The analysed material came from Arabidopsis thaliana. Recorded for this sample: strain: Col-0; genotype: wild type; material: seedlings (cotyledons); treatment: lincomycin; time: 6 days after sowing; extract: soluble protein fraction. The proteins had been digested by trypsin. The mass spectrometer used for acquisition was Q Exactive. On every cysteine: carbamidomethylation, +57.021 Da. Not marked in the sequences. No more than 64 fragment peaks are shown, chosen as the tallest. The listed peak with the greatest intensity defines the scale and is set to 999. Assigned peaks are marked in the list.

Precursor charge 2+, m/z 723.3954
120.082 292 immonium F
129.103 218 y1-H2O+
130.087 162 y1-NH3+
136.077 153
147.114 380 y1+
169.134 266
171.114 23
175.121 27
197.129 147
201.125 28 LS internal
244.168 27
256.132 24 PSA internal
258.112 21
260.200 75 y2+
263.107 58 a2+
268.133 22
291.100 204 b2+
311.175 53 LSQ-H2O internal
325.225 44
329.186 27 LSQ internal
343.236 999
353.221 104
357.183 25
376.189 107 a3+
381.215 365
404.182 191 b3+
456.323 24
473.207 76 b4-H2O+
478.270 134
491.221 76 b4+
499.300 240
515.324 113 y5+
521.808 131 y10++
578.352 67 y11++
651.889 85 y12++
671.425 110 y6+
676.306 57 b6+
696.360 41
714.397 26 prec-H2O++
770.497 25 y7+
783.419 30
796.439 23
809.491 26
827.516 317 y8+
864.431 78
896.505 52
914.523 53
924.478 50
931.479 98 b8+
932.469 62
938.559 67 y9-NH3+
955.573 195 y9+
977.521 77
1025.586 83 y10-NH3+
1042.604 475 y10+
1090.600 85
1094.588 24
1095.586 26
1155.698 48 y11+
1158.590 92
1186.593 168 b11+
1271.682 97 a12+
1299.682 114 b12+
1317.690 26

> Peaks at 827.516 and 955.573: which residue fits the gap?
The gap is 128.057, which matches glutamine (Q), residue mass 128.059.

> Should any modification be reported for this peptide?
Yes: formylation on the N-terminus.

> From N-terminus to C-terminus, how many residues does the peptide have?
A total of 13 residues.

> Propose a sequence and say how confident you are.
[+27.9949]-DFLSQGVRPSALK
Conf.: very likely, 85%

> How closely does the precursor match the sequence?
m/z calculated: 723.3910. Resulting error: +6.1 ppm.

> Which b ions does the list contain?
b2, b3, b4, b6, b8, b11 and b12.

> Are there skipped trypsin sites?
No site was missed.